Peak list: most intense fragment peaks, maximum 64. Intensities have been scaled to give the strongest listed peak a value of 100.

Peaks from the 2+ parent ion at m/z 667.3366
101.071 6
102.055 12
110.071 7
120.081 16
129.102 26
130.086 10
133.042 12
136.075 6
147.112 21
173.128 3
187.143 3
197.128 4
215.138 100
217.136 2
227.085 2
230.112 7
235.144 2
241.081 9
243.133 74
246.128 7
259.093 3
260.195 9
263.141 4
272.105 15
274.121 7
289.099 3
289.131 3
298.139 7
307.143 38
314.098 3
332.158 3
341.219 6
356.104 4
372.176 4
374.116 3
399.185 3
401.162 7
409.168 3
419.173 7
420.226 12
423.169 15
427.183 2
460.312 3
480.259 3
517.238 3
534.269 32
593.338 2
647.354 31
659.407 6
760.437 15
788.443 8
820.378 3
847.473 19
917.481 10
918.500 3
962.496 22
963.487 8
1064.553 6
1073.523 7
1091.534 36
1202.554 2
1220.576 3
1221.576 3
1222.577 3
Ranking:
* LEEDSLLNIC(+57.02)K: near certain
Modifications: carbamidomethylation on C10
Precursor mass error: -0.7 ppm
Backbone bonds with an ion: 10 of 10
Protein: Coiled-coil domain-containing protein 43 (CCDC43, Q96MW1)
Position in protein: 68-78
Neutral mass: 1332.659 Da
Peak annotations: {"a2": 215.14, "b2": 243.13, "y2": 307.14, "y9": 1091.53, "y4": 534.27, "y5": 647.35, "y1-18": 129.10, "y8": 962.50, "y1": 147.11, "y7": 847.47, "y6": 760.44, "y3": 420.23, "E immonium": 102.06, "C(cam) immonium": 133.04, "y1-17": 130.09, "EE-18 internal": 241.08, "IC(+57.02) internal": 274.12, "y9-18": 1073.52, "IC(+57.02)-28 internal": 246.13, "LLN internal": 341.22, "b3": 372.18, "y10 2nd isotope": 1222.58, "y4-17": 517.24, "y2-18": 289.13, "y10 isotope": 1221.58, "y10": 1220.58, "EE internal": 259.09, "EED internal": 374.12}

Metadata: Sample origin: Homo sapiens. Recorded for this sample: strain: K562; treatment: none (nuclear proteome); extract: nuclear extract, FASP digest; method: label-free, SAX fractionation; fraction: SAX pH 6. Fragmentation method: HCD.